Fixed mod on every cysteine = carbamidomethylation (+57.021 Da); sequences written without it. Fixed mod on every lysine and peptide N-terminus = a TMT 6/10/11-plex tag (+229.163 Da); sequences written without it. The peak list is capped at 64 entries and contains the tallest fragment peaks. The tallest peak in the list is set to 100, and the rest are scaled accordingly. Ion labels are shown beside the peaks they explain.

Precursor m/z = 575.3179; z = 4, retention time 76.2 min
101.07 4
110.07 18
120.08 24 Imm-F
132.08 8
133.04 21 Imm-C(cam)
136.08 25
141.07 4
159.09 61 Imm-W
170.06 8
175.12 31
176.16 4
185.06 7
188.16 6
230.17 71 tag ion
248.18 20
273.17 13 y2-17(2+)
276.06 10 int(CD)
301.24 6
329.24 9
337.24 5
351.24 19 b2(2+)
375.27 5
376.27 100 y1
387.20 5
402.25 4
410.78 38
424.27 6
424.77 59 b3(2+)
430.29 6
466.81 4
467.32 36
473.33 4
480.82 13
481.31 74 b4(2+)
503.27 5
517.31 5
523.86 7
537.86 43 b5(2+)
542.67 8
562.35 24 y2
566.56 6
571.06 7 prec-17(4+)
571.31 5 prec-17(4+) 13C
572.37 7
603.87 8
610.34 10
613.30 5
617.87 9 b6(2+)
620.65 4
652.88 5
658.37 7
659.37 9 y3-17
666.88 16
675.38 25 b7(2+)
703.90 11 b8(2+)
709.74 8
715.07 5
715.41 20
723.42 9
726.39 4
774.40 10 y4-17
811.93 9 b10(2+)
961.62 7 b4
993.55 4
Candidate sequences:
1. KNFLICDGTDNWK (99%)
PTMs: only the fixed ones
Molecular formula: C95[13C]12H167N22[15N]3O28S
Calculated monoisotopic mass: 2297.2447 Da
Cleavages seen: 10 of 12
Protein match: C4b-binding protein alpha chain (C4BPA, Q28065)
Observed mass: 2297.242 Da
Order not shown by the fragments: K1-N2, T9-D10

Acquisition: The sample was taken from Bos taurus. Sample details: strain: Holstein; material: blood plasma. Digested with trypsin. Instrument: Q Exactive Plus.